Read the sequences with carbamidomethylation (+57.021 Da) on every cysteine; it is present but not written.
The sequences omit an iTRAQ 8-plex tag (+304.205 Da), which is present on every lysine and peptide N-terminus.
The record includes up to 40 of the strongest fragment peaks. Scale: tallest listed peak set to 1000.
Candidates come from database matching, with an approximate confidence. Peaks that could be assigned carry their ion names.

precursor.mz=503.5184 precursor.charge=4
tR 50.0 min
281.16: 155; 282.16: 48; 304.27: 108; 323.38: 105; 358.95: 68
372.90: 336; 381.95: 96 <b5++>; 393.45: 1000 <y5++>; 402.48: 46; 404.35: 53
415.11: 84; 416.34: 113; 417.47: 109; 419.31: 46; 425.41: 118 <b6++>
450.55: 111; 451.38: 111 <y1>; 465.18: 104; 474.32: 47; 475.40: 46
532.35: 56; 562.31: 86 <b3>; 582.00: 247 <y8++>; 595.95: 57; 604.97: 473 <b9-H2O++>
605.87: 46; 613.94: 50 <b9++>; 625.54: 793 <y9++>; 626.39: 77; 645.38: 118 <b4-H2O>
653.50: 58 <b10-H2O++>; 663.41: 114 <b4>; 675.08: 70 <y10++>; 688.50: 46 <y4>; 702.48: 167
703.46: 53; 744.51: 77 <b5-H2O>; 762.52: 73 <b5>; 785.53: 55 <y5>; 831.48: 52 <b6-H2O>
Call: GEATVSFDDPPS[Dehydrated]AK
P(correct): 30%
Other candidates: GEATVSFDD[Dehydrated]PPSAK (25%); GEATVSFD[Dehydrated]DPPSAK (15%); GEAT[Dehydrated]VSFDDPPSAK (10%); none of these (20%)
Neutral mass: 2010.044 Da

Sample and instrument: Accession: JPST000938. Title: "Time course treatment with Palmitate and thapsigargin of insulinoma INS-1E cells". Source species: Rattus rattus. The enzyme used for digestion was trypsin. Fragmentation by CID; spectra measured on LTQ Orbitrap Velos. Expect fragment mass errors of up to 0.5 m/z.